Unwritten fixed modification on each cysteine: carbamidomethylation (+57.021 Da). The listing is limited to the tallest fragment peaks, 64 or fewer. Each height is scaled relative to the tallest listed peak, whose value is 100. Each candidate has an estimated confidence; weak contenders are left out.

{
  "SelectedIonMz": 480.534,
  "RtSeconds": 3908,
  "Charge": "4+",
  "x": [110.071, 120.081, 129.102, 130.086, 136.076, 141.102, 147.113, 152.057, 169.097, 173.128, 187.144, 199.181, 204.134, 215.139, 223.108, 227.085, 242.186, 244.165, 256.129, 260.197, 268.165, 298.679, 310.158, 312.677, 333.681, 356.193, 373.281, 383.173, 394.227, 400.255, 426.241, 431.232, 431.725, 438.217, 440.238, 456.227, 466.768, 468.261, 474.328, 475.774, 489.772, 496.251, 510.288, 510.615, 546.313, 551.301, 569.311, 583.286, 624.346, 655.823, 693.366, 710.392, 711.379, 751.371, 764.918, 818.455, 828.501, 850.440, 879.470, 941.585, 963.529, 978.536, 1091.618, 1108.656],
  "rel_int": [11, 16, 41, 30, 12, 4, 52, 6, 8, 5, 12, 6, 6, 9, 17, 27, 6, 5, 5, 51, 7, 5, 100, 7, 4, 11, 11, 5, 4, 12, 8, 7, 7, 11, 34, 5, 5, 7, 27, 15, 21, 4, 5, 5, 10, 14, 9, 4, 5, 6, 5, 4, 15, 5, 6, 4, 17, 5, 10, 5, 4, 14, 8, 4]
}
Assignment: KSLGTHSPAVLK(+226.08)TIIK (probable, 90%)
Mods: biotinylation on K12 | Molecular formula: C87H151N23O23S | Theoretical neutral mass: 1918.1074 Da | Explained intensity: 62% | Cleavages seen: 9 of 15 | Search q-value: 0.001 | Taxon: Mus musculus | Order not shown by the fragments: K1-H6, P8-A9
Peaks accounted for:
110.071,immonium H
129.102,y1-H2O
130.086,y1-NH3
141.102,int. PA-CO
147.113,y1
169.097,int. PA
187.144,y3(2+)
215.139,int. TI
242.186,y2-H2O
256.129,int. SPA
260.197,y2
268.165,int. PAV
312.677,b6(2+)
356.193,b7(2+)
373.281,y3
431.232,b9-H2O(2+)
431.725,b9-NH3(2+)
438.217,int. K(+226.08)T-H2O
440.238,b9(2+)
456.227,int. K(+226.08)T
468.261,int. LK(+226.08)
474.328,y4
489.772,b10(2+)
546.313,b11(2+)
551.301,int. LK(+226.08)T-H2O
569.311,int. LK(+226.08)T
624.346,b6
693.366,b7-H2O
711.379,b7
764.918,b13-H2O(2+)
828.501,y5
879.470,b9
941.585,y6
978.536,b10
1091.618,b11

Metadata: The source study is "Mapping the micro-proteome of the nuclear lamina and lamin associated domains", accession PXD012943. The sample material stems from Mus musculus. The peptides result from digestion with trypsin. Instrument used: LTQ Orbitrap. Fragmentation used: HCD.